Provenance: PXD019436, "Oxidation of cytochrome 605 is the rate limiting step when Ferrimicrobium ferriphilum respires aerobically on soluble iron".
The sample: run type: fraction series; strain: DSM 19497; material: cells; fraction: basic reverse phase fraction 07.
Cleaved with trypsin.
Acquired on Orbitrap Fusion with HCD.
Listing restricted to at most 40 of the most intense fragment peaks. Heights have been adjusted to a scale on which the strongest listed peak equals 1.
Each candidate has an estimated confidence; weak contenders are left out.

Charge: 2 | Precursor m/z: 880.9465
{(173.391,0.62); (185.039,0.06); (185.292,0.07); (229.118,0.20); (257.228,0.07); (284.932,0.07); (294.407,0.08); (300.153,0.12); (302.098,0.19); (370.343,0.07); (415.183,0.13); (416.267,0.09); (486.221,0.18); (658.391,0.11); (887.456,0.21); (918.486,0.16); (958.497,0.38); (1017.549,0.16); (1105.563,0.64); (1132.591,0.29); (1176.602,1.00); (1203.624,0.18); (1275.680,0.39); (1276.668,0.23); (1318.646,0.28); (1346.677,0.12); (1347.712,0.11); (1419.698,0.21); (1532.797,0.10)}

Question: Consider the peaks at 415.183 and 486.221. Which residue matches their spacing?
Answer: Peak-to-peak difference 71.038; matches alanine (A), residue mass 71.037.

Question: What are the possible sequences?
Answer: DGELAVAFANDEIAIGR
Posterior probability: 99%
Alternative assignments: -

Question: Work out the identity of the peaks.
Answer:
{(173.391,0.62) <n/a>; (185.039,0.06) <n/a>; (185.292,0.07) <n/a>; (229.118,0.20) <n/a>; (257.228,0.07) <n/a>; (284.932,0.07) <n/a>; (294.407,0.08) <n/a>; (300.153,0.12) <int GEL>; (302.098,0.19) <b3>; (370.343,0.07) <n/a>; (415.183,0.13) <b4>; (416.267,0.09) <y4>; (486.221,0.18) <b5>; (658.391,0.11) <y6>; (887.456,0.21) <y8>; (918.486,0.16) <n/a>; (958.497,0.38) <y9>; (1017.549,0.16) <n/a>; (1105.563,0.64) <y10>; (1132.591,0.29) <n/a>; (1176.602,1.00) <y11>; (1203.624,0.18) <n/a>; (1275.680,0.39) <y12>; (1276.668,0.23) <n/a>; (1318.646,0.28) <n/a>; (1346.677,0.12) <n/a>; (1347.712,0.11) <n/a>; (1419.698,0.21) <n/a>; (1532.797,0.10) <n/a>}

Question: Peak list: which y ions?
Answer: y4, y6, y8, y9, y10, y11 and y12.